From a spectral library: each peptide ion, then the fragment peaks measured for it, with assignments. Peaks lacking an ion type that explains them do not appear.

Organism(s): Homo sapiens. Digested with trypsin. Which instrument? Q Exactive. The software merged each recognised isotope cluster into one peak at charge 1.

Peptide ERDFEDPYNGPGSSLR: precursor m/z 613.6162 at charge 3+
120.082  56 F immonium | 136.077  94 Y immonium | 157.110  6 y1-H2O+ | 158.093  11 y1-NH3+ | 175.120  67 y1+ | 212.102  6 int GPG | 269.126  7 b2-NH3+ | 308.676  8 y6++ |
337.189  7 y7++ | 519.291  19 y5+ | 616.346  33 y6+ | 656.341  9 y7-NH3+ | 673.368  39 y7+ | 677.293  18 b5+ | 770.385  16 y8-NH3+ | 774.311  5 b6-H2O+ |
787.414  39 y8+ | 792.322  100 b6+ | 889.373  7 b7+ | 933.445  13 y9-NH3+
Chance of being right: 99%

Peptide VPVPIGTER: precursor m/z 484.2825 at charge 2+
158.094  7 y1-NH3+ | 169.135  39 a2+ | 175.120  30 y1+ | 197.130  40 b2+ | 445.208  3 y4-NH3+ | 462.234  20 y4+ | 575.318  10 y5+ | 655.346  5 y6-NH3+ |
672.372  100 y6+ | 771.440  13 y7+ | 868.495  8 y8+
Chance of being right: 99%

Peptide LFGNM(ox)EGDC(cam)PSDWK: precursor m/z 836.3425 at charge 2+
120.082  100 F immonium | 129.103  29 y1-H2O+ | 130.087  22 y1-NH3+ | 133.044  8 C(cam) immonium | 147.114  34 y1+ | 157.098  4 int PS-CO | 159.093  33 W immonium | 172.073  10 int GN |
185.094  4 int PS | 205.099  5 int FG | 233.167  64 a2+ | 261.161  16 b2+ | 262.088  6 int NM(ox) | 300.120  26 int PSD | 316.169  11 y2-NH3+ | 318.183  5 b3+ |
319.110  6 int GNM(ox) | 319.141  9 int FGN | 333.088  6 int GDC(cam) | 333.195  75 y2+ | 415.201  4 b4-NH3+ | 448.223  15 y3+ | 449.140  4 int M(ox)EGD | 460.152  10 int DC(cam)PS |
535.254  13 y4+ | 614.297  10 y5-H2O+ | 632.308  76 y5+ | 775.320  9 y6-NH3+ | 792.340  46 y6+ | 907.369  10 y7+ | 964.388  52 y8+ | 1093.429  19 y9+ |
1176.464  8 y10-CH4SO+ | 1347.533  12 y12-CH4SO+
Chance of being right: 99%

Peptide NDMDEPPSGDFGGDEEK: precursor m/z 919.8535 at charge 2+
120.082  4 F immonium | 129.104  7 y1-H2O+ | 130.088  4 y1-NH3+ | 147.114  10 y1+ | 202.084  10 a2+ | 213.053  2 b2-NH3+ | 230.079  37 b2+ | 242.116  6 int PSG |
258.148  4 y2-H2O+ | 276.159  3 y2+ | 343.112  3 b3-H2O+ | 344.097  5 b3-NH3+ | 361.120  10 b3+ | 376.122  4 int MDE | 387.191  3 y3-H2O+ | 454.196  9 int PPSGD |
459.125  4 b4-NH3+ | 476.148  10 b4+ | 634.271  11 y6+ | 781.345  19 y7+ | 896.379  3 y8+ | 1040.422  8 y10+ | 1119.473  3 y11-H2O+ | 1137.479  29 y11+ |
1216.537  8 y12-H2O+ | 1234.531  100 y12+ | 1345.569  3 y13-H2O+
Chance of being right: 99%